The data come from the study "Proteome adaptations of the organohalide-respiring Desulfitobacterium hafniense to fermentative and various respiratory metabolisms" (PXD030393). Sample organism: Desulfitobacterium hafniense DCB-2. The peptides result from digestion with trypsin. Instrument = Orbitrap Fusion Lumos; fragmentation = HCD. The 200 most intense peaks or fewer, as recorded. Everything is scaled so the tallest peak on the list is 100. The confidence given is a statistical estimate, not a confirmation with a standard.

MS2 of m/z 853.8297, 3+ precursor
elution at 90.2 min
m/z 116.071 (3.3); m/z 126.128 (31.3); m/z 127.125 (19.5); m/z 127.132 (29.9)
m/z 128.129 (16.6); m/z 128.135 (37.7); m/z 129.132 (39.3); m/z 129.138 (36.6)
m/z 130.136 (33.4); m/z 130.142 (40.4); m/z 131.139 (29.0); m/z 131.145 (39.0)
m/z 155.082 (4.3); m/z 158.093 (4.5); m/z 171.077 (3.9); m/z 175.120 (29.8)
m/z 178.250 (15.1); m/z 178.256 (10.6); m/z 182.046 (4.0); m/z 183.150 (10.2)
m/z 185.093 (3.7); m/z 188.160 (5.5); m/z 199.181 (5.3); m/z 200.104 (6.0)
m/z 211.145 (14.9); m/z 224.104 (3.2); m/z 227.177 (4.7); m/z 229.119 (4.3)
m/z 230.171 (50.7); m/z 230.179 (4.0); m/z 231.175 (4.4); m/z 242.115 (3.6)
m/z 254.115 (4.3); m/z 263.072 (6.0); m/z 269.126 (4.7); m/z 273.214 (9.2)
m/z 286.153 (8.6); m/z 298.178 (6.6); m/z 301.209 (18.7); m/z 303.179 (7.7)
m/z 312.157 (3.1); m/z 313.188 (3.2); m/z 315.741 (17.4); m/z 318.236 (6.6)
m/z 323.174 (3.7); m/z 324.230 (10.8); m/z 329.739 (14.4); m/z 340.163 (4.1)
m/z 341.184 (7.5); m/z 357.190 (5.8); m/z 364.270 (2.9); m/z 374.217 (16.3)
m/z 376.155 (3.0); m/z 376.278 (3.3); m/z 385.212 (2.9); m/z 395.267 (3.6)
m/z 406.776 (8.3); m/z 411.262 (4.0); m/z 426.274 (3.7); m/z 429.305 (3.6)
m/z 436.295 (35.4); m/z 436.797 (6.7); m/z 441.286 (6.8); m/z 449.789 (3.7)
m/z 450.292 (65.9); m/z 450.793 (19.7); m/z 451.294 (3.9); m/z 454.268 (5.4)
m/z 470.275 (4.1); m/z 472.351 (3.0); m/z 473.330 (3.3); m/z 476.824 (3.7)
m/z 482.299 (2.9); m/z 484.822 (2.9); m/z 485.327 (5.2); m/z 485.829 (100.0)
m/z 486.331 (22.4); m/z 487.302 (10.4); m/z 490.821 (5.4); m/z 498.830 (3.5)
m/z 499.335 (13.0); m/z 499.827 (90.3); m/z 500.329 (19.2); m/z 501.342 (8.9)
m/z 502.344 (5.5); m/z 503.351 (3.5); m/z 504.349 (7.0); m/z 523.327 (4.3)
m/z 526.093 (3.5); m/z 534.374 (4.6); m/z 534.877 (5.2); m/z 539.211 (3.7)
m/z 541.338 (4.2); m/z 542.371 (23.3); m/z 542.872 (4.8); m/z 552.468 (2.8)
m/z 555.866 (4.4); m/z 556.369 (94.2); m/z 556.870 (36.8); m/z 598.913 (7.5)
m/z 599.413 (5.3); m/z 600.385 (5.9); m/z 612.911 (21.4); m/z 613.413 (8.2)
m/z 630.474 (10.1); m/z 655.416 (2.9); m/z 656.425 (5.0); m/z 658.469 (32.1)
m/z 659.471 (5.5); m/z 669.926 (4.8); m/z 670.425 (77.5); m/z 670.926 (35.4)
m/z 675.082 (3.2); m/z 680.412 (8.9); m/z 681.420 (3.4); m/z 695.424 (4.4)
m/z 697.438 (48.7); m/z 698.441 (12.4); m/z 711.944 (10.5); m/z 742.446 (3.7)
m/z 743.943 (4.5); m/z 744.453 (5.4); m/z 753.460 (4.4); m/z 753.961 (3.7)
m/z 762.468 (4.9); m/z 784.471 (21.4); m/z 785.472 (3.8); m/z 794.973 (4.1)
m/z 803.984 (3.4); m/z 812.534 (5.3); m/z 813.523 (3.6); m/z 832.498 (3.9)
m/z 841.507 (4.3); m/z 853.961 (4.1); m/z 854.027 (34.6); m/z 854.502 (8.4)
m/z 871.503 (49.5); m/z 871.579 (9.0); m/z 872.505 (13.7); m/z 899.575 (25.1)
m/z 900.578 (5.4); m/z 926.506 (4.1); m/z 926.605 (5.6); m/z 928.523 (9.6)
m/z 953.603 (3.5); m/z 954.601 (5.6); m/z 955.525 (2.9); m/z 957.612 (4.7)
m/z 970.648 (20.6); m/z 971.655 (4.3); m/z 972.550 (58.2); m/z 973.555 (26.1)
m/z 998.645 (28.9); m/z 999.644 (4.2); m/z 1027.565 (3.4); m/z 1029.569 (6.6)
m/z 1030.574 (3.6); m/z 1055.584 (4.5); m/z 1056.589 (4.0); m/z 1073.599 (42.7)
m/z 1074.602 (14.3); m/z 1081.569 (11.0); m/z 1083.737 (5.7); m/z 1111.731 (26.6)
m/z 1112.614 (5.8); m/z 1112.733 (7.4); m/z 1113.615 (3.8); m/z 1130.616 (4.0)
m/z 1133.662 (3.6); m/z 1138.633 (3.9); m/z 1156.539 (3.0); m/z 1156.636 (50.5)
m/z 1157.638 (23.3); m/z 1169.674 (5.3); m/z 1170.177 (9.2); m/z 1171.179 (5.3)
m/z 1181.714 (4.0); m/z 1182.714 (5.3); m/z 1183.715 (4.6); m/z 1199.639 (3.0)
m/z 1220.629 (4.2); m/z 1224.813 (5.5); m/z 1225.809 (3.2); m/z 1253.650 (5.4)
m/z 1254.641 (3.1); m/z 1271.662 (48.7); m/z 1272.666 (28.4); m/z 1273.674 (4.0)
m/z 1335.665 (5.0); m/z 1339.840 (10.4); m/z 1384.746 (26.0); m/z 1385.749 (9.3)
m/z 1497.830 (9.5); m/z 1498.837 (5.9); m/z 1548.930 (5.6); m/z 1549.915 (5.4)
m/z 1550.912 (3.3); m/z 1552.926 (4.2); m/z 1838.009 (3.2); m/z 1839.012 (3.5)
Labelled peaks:
tag reporter	126.128
tag reporter	127.125
tag reporter	127.132
tag reporter	128.129
tag reporter	128.135
tag reporter	129.132
tag reporter	129.138
tag reporter	130.136
tag reporter	130.142
tag reporter	131.139
tag reporter	131.145
int(PG)	155.082
y1-NH3+	158.093
y1+	175.120
int(PL-CO)	183.150
int(SP)	185.093
int(LI-CO)	199.181
int(AQ)	200.104
int(PL)	211.145
int(PGS-H2O)	224.104
int(LI)	227.177
int(ID)	229.119
cleaved tag	230.171
cleaved tag isotope	231.175
int(PGS)	242.115
int(DM[+15.9949])	263.072
a1+	273.214
y2-NH3+	286.153
int(SPL)	298.178
b1+	301.209
y2+	303.179
int(LAQ)	313.188
int(PLL)	324.230
b2++	329.739
int(PGSV)	341.184
y3-NH3+	357.190
y3+	374.217
int(IDM[+15.9949])	376.155
int(SSPL)	385.212
int(PLLA)	395.267
b4++	406.776
int(SPLL)	411.262
int(LLAQ)	426.274
b5-H2O++	441.286
b5++	450.292
b5++ isotope	450.793
b5++ 2nd isotope	451.294
int(PGSVL)	454.268
y4-NH3+	470.275
y4+	487.302
b6-H2O++	490.821
b6++	499.827
b6++ isotope	500.329
int(PLLAQ)	523.327
b7++	556.369
b7++ isotope	556.870
y5+	600.385
b8++	612.911
b8++ isotope	613.413
a2+	630.474
b2+	658.469
b2+ isotope	659.471
b9++	670.425
b9++ isotope	670.926
y6-NH3+	680.412
y6-NH3+ isotope	681.420
y6+	697.438
y6+ isotope	698.441
b10++	743.943
y7+	784.471
y7+ isotope	785.472
precursor-CH4SO+++	832.498
y8+	871.503
a5+	871.579
y8+ isotope	872.505
b5+	899.575
b5+ isotope	900.578
y9-NH3+	955.525
a6+	970.648
a6+ isotope	971.655
y9+	972.550
y9+ isotope	973.555
b6+	998.645
b6+ isotope	999.644
y10-H2O+	1055.584
y10-H2O+ isotope	1056.589
y10+	1073.599
y10+ isotope	1074.602
a7+	1083.737
b7+	1111.731
b7+ isotope	1112.733
y11-CH4SO+	1156.636
y11-CH4SO+ isotope	1157.638
y11+	1220.629
b8+	1224.813
b8+ isotope	1225.809
y12-CH4SO+	1271.662
y12-CH4SO+ isotope	1272.666
y12-CH4SO+ 2nd isotope	1273.674
y12+	1335.665
b9+	1339.840
y13-CH4SO+	1384.746
y13-CH4SO+ isotope	1385.749
y14-CH4SO+	1497.830
y14-CH4SO+ isotope	1498.837
y18-CH4SO+	1838.009
y18-CH4SO+ isotope	1839.012
First choice: [+229.1629]-AK[+229.1629]PGSVLIDM[+15.9949]TTSSPLLAQR
Probability correct: 99%
Mods: a TMT 6/10/11-plex tag on the N-terminus, a TMT 6/10/11-plex tag on K2 and oxidation on M10 | Elemental formula: C106[13C]8H197N27[15N]2O34S | Precursor mass error: +6.4 ppm | Explained intensity: 74% | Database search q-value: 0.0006 | Protein: 6-phosphogluconate dehydrogenase NAD-binding (Dhaf_1318, B8G256) | Location: 89-108 | Species: Desulfitobacterium hafniense | Neutral mass: 2558.467 Da | Cleavage: one end was not made by the enzyme | Order not shown by the fragments: P3-G4